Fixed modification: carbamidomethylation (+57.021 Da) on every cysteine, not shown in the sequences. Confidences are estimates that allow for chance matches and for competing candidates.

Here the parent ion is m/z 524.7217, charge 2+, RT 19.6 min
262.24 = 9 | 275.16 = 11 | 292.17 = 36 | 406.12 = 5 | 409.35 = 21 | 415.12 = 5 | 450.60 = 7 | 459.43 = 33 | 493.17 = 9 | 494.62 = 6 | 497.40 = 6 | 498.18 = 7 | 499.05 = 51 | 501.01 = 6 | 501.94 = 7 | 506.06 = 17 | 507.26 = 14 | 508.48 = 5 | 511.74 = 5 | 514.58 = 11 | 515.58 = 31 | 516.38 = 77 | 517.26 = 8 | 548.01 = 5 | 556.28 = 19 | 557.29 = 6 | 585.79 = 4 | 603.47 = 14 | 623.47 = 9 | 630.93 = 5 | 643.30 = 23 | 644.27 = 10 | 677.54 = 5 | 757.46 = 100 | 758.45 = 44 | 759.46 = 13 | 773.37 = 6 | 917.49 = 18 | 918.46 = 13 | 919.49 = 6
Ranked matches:
1. MCNSFFSR - 0.99
Modifications: only the fixed ones; Monoisotopic mass: 1047.4266 Da; Error: +2.1 ppm; Intensity explained: 56%; Cleavages seen: 6 of 7; Source protein: Cullin-like_protein-like_protein (LINF_240029100, A0A6L0XQK8); Position in protein: 291-298; Observed mass: 1047.429 Da
Peaks accounted for: 262.24 -> y2+, 275.16 -> b2-NH3+, 292.17 -> b2+, 406.12 -> b3+, 409.35 -> y3+, 459.43 -> y7++, 493.17 -> b4+, 515.58 -> precursor-H2O++, 556.28 -> y4+, 557.29 -> y4+ iso1, 643.30 -> y5+, 644.27 -> y5+ iso1, 757.46 -> y6+, 758.45 -> y6+ iso1, 917.49 -> y7+, 918.46 -> y7+ iso1

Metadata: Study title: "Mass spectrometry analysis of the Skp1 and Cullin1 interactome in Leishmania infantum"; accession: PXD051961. The sample derives from Leishmania infantum. Experimental condition: material: promastigote cells; genotype: 3xmyc-mCherry::CUL1 tagged; treatment: anti-myc pull-down, bait CUL1; extract: anti-myc immunoprecipitate, on-bead tryptic digest. The proteins had been digested by trypsin. Instrument and fragmentation method: LTQ Orbitrap Velos, CID. Fragment masses are of low resolution, good to about 0.5 m/z.